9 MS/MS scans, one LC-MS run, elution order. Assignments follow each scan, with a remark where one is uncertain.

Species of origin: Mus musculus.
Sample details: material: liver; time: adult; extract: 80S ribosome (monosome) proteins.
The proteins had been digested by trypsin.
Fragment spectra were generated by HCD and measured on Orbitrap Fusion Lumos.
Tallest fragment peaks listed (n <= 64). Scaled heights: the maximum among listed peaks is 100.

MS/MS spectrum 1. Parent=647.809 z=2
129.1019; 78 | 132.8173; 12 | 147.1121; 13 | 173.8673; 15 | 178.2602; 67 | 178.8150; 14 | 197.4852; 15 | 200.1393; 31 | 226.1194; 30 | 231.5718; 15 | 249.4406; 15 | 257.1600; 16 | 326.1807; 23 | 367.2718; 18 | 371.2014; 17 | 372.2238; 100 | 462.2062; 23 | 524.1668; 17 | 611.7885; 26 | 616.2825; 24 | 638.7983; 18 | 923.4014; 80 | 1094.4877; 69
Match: AKGNPESSFNDK as its M+1 isotope (confidence 90%)
Monoisotopic mass: 1292.5997 Da; Backbone bonds with an ion: 5 of 11; Observed mass: 1293.603 Da (M+1 peak)
Peak assignments:
ion	m/z
y_1 +K	147.11
y_8	923.40
y_8 2+	462.21
y_10 +GN	1094.49
y_11 2+ +K	611.79
b_2 +AK	200.14
b_3 +G	257.16
b_4 +N	371.20
y_1-H2O	129.10
precursor-NH3 2+	638.80

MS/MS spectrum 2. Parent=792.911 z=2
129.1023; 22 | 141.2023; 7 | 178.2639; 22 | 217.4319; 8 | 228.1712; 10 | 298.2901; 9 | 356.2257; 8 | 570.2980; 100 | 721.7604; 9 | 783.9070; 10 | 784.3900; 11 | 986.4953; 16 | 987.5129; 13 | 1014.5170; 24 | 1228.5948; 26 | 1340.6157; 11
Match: VKQNQSTLDPNSPR as its M+1 isotope (confidence 90%)
Monoisotopic mass: 1582.8063 Da; Backbone bonds with an ion: 4 of 13; Observed mass: 1583.807 Da (M+1 peak)
Peak assignments:
ion	m/z
y_5	570.30
y_9	986.50
y_11 +NQ	1228.59
b_2 +VK	228.17
b_3 +Q	356.23
b_9	1014.52
precursor-NH3 2+	783.91

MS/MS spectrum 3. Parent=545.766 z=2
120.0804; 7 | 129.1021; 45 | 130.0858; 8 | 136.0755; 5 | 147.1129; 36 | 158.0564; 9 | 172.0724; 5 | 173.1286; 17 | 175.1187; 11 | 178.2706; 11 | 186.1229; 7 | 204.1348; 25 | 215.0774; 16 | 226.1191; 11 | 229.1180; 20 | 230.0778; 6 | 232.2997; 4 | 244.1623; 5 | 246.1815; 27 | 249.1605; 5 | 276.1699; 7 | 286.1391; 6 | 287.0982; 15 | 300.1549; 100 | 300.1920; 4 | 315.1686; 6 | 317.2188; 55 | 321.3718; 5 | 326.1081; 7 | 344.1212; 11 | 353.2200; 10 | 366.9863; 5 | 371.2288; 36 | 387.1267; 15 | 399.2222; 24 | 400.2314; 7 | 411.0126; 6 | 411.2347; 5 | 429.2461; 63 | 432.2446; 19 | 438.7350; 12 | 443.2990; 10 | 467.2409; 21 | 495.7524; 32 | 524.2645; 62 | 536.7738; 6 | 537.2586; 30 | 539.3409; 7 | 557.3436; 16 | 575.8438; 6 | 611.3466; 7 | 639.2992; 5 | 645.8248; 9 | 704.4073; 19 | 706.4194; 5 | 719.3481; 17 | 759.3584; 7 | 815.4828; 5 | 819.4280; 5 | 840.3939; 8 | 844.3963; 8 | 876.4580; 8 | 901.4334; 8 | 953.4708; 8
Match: [Carbamyl]-GGGGDFKPQGK (confidence 90%)
Monoisotopic mass: 1089.5203 Da; Backbone bonds with an ion: 9 of 10; Observed mass: 1089.517 Da
Peak assignments:
ion	m/z
y_1 +K	147.11
y_2 +G	204.13
y_4 +PQ	429.25
y_5 +K	557.34
y_6 +F	704.41
y_7 +D	819.43
y_8 +G	876.46
y_8 2+	438.74
y_9 2+ +G	467.24
y_10 2+ +G	495.75
b_2 +[Carbamyl]-GG	158.06
b_3 +G	215.08
b_5 +GD	387.13
y_1-H2O	129.10
y_1-NH3	130.09
y_2-H2O	186.12
y_3-NH3	315.17
y_4-H2O	411.23
precursor-NH3 2+	537.26
internal GGG	172.07
internal GGD	230.08
internal GGGD	287.10
imm F	120.08

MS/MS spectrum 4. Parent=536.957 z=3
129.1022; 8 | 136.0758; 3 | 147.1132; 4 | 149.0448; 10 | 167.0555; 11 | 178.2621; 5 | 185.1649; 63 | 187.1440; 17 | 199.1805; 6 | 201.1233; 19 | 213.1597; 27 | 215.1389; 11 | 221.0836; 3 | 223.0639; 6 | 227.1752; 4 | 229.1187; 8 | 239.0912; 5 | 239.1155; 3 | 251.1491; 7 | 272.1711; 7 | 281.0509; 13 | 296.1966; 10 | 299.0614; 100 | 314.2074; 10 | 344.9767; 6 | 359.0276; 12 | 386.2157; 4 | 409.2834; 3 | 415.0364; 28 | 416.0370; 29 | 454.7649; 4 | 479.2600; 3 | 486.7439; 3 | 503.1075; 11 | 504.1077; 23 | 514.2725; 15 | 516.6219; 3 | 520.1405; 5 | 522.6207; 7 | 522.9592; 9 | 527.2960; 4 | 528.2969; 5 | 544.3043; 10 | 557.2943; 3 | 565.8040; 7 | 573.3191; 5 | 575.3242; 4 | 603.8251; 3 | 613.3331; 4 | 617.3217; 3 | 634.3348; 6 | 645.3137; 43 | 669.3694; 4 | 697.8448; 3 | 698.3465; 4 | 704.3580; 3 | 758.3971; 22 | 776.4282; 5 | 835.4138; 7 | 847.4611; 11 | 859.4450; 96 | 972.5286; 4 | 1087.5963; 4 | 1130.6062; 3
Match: DLLHPSLEEEK[Carbamyl]KK (confidence 25%); else DLLHPSLEEEKK[Carbamyl]K (confidence 15%)
Positional isomers that this scan does not fully resolve.
Observed mass: 1607.849 Da
Peak assignments, taking the likeliest candidate:
ion	m/z
y_1 +K	147.11
y_9	1130.61
y_9 2+	565.80
y_10 2+ +H	634.33
b_2 +DL	229.12
b_4 +LH	479.26
b_7 +PSL	776.43
y_1-H2O	129.10
y_9-NH3 2+	557.29
a_2	201.12
a_3	314.21

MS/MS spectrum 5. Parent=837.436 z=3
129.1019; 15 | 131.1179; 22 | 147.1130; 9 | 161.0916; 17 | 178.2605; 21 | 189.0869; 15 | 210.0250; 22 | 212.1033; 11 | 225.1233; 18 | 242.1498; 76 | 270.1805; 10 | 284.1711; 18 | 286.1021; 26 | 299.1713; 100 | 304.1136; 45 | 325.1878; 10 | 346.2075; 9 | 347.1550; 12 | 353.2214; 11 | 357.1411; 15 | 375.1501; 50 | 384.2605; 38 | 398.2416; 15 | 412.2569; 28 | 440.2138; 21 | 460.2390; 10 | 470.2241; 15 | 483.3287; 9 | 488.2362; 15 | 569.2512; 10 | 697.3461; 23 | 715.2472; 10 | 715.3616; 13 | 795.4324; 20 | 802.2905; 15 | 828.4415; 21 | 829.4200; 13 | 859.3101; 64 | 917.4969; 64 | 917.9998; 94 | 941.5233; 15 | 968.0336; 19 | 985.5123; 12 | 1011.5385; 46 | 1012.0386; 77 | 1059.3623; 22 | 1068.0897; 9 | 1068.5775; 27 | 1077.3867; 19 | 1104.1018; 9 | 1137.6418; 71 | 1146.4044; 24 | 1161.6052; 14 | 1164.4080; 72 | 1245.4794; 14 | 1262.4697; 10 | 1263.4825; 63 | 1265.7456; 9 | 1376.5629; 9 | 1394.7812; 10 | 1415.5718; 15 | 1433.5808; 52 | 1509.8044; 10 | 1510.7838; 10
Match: TSDALSTPNLDEKPVIIASC[Carbamidomethyl]LHK as its M+1 isotope (confidence 98%)
Monoisotopic mass: 2508.2894 Da; Backbone bonds with an ion: 15 of 22; Observed mass: 2509.286 Da (M+1 peak)
Peak assignments:
ion	m/z
y_1 +K	147.11
y_2 +H	284.17
y_6	715.36
y_7 +I	828.44
y_8 +I	941.52
y_10 +PV	1137.64
y_11 +K	1265.75
y_12 +E	1394.78
y_13 +D	1509.80
y_16 2+ +PNL	917.50
y_17 2+ +T	968.03
y_18 2+ +S	1011.54
y_19 2+ +L	1068.09
b_2 +TS	189.09
b_3 +D	304.11
b_4 +A	375.15
b_5 +L	488.24
y_1-H2O	129.10
y_6-H2O	697.35
b_3-H2O	286.10
b_4-H2O	357.14
b_5-H2O	470.22
a_2	161.09
a_4	347.16
a_5	460.24
internal PNL	325.19
internal PNLD	440.21
y_16 2+ 13C	918.00
y_18 2+ 13C	1012.04

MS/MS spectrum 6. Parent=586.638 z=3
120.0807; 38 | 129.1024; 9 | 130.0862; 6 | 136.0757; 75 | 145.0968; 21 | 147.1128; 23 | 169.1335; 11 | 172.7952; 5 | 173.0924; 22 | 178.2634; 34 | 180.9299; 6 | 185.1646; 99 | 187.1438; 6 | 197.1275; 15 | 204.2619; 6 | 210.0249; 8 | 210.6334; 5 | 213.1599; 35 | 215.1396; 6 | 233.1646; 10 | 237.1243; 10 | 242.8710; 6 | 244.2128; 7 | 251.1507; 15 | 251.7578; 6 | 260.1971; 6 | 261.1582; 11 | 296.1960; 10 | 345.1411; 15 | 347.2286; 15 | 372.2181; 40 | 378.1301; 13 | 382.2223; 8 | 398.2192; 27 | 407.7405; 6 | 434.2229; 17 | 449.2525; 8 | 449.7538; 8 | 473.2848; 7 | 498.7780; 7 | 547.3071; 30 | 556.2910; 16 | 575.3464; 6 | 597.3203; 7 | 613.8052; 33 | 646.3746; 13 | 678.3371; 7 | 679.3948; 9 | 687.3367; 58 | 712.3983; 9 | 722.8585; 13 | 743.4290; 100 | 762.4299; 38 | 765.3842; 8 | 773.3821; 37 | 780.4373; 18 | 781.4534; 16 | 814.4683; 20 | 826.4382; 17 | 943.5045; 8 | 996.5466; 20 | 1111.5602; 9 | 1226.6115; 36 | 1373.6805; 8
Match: VITAFN[Deamidated]DGLNHLDSLK (confidence 99%)
Monoisotopic mass: 1756.8996 Da; Backbone bonds with an ion: 12 of 15; Observed mass: 1756.892 Da
Peak assignments:
ion	m/z
y_1 +K	147.11
y_2 +L	260.20
y_3 +S	347.23
y_5 +LD	575.35
y_6 +H	712.40
y_7 +N	826.44
y_9 +GL	996.55
y_9 2+	498.78
y_10 2+ +D	556.29
y_11 +N[Deamidated]	1226.61
y_11 2+	613.81
y_12 +F	1373.68
y_12 2+	687.34
y_13 2+ +A	722.86
y_14 2+ +T	773.38
b_2 +VI	213.16
y_1-H2O	129.10
y_1-NH3	130.09
y_12-H2O 2+	678.34
b_3-H2O	296.20
a_2	185.16
internal TA-CO	145.10
internal TA	173.09
internal IT-CO	187.14
internal IT-H2O	197.13
internal IT	215.14
internal HL	251.15
internal FN[Deamidated]D	378.13
imm F	120.08

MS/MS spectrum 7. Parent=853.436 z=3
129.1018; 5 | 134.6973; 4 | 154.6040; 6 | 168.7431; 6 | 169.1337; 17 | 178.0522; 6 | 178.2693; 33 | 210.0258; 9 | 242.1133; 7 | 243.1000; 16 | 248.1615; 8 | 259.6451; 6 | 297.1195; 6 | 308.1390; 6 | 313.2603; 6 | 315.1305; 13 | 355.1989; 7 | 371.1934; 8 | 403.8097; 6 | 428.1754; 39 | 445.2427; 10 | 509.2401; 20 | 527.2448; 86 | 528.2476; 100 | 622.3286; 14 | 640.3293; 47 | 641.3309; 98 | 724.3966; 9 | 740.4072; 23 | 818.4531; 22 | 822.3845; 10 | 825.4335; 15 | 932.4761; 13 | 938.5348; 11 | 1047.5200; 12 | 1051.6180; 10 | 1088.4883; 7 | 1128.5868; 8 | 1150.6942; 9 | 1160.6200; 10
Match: EKQWVDQSSPVLLDNPVLGSM[Oxidation]AK as its M+1 isotope (confidence 90%)
Monoisotopic mass: 2556.2894 Da; Backbone bonds with an ion: 7 of 22; Observed mass: 2557.286 Da (M+1 peak)
Peak assignments:
ion	m/z
y_5	509.24
y_6 +L	622.33
y_8 +PV	818.45
y_9 +N	932.48
y_10 +D	1047.52
y_11 +L	1160.62
b_9	1088.49
y_1-H2O	129.10
y_5-CH4SO	445.24

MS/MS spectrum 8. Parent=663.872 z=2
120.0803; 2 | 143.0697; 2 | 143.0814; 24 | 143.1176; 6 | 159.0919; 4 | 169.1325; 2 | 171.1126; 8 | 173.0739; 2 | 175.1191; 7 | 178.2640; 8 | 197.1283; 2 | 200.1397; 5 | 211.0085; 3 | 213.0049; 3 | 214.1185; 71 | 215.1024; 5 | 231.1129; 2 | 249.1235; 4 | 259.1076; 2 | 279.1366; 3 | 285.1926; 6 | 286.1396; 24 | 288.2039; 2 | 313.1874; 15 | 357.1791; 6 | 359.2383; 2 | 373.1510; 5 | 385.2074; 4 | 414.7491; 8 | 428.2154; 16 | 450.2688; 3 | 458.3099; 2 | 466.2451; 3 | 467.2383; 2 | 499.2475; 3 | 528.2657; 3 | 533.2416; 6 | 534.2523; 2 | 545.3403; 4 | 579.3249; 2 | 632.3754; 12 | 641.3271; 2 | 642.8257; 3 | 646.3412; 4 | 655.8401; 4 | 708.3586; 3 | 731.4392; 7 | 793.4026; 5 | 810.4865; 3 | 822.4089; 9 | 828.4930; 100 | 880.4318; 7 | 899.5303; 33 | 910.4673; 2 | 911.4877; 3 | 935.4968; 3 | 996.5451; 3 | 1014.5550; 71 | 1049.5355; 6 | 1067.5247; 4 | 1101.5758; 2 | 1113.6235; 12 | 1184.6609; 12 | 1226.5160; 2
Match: [Carbamyl]-VAVDAPVSSVALR (confidence 90%)
Monoisotopic mass: 1325.7303 Da; Backbone bonds with an ion: 12 of 12; Observed mass: 1325.729 Da
Peak assignments:
ion	m/z
y_1 +R	175.12
y_2 +L	288.20
y_3 +A	359.24
y_4 +V	458.31
y_5 +S	545.34
y_6 +S	632.38
y_7 +V	731.44
y_8 +P	828.49
y_8 2+	414.75
y_9 +A	899.53
y_9 2+	450.27
y_10 +D	1014.56
y_11 +V	1113.62
y_12 +A	1184.66
b_1 +[Carbamyl]-V	143.08
b_2 +A	214.12
b_3 +V	313.19
b_4 +D	428.22
b_5 +A	499.25
y_8-H2O	810.49
y_10-H2O	996.55
a_3	285.19
internal AV-CO	143.12
internal PV-CO	169.13
internal AV	171.11
internal PV	197.13
internal VD	215.10
internal AVD	286.14
internal AVDA	357.18

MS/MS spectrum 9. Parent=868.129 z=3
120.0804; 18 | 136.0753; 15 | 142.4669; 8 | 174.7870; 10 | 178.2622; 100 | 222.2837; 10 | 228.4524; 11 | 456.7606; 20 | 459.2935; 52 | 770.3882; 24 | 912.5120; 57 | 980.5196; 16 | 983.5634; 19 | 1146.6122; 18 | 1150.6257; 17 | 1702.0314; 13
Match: LSDGHFIPILGFGTYAPQEVPKSK as its M+1 isotope (confidence 90%)
Monoisotopic mass: 2600.3639 Da; Backbone bonds with an ion: 7 of 23; Observed mass: 2601.365 Da (M+1 peak)
Peak assignments:
ion	m/z
y_4	459.29
y_8	912.51
y_8 2+	456.76
y_9 +A	983.56
y_10 +Y	1146.61
b_7	770.39
b_9 +PI	980.52
b_11 +LG	1150.63
imm F	120.08
imm Y	136.08